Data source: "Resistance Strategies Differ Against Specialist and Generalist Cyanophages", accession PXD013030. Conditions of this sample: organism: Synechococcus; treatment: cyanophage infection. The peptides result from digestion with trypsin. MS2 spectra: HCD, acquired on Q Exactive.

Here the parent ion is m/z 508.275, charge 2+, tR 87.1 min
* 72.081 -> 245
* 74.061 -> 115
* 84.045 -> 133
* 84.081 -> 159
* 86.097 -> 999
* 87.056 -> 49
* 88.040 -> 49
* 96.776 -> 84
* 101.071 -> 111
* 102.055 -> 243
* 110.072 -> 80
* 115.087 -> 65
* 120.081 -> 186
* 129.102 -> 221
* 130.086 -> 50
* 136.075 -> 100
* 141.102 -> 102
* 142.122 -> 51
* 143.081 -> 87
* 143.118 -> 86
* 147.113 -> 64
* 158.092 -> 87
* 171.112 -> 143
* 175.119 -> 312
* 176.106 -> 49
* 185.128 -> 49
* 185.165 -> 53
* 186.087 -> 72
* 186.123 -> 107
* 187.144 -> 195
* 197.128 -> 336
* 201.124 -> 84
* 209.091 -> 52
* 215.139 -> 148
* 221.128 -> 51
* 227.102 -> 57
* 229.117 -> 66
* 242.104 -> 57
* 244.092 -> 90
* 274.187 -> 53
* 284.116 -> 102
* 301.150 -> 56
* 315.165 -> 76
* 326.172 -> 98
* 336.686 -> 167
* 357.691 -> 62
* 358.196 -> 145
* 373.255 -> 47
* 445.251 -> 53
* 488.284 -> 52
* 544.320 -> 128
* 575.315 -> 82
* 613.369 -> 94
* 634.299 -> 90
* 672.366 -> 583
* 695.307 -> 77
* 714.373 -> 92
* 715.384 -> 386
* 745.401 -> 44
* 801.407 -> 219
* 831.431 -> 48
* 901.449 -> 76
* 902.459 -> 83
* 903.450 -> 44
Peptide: LTEPSDVVR (99%)
Modifications: none
Elemental formula: C43H74N12O16
Measured neutral mass: 1014.535 Da
Termini: one end was not made by the enzyme
Order taken from the database: none
Annotation: 72.081 is immonium V, 74.061 is immonium T, 84.045 is immonium E-H2O, 86.097 is immonium L/I, 88.040 is immonium D, 102.055 is immonium E, 158.092 is y1-NH3, 175.119 is y1, 187.144 is a2, 197.128 is b2-H2O, 209.091 is int EP-H2O, 215.139 is b2, 227.102 is int EP, 274.187 is y2, 326.172 is b3-H2O, 336.686 is y6 2+, 373.255 is y3, 488.284 is y4, 575.315 is y5, 672.366 is y6, 801.407 is y7, 902.459 is y8